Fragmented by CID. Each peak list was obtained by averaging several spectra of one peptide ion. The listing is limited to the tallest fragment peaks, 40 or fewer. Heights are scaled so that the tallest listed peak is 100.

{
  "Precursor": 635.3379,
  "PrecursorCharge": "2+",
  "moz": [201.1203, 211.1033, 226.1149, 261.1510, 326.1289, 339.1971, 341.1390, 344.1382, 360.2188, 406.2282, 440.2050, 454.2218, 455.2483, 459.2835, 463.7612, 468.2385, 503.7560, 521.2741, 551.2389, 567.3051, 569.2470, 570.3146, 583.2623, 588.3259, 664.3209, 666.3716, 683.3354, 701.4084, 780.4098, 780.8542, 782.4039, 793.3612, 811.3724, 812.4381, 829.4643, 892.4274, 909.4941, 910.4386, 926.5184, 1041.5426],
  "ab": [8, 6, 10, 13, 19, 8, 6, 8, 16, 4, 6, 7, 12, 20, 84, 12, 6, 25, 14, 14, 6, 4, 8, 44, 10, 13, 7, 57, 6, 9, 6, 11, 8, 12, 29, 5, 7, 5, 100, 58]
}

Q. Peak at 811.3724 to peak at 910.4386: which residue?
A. The two peaks differ by 99.0662; this matches valine (V), residue mass 99.0684.

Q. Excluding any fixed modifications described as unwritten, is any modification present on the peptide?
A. The answer is no.

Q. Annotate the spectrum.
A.
261.1510 y(2)
360.2188 y(3)
459.2835 y(4)
588.3259 y(5)
701.4084 y(6)
829.4643 y(7)
926.5184 y(8)
463.7612 y(8)(2+)
1041.5426 y(9)
521.2741 y(9)(2+)
344.1382 b(3)
569.2470 b(5)
811.3724 b(7)
910.4386 b(8)
570.3146 y(5)-H2O
812.4381 y(7)-NH3
406.2282 y(7)-H2O(2+)
909.4941 y(8)-NH3
455.2483 y(8)-NH3(2+)
211.1033 b(2)-H2O
326.1289 b(3)-H2O
551.2389 b(5)-H2O
664.3209 b(6)-H2O
793.3612 b(7)-H2O
892.4274 b(8)-H2O
201.1203 a(2)
226.1149 int PQ
339.1971 int PQL
341.1390 int DPQ
440.2050 int VDPQ
454.2218 int DPQL
468.2385 int PQLE
567.3051 int PQLEV
666.3716 int PQLEVV

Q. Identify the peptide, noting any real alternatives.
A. EVDPQLEVVNK
How sure: high, 99%

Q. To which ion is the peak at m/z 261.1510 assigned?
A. The annotation at m/z 261.1510 is y(2), which stands for the last 2 residues (NK), charge 1+.

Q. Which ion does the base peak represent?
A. The ion y(8) accounts for m/z 926.5184: the last 8 residues (PQLEVVNK), charge 1+.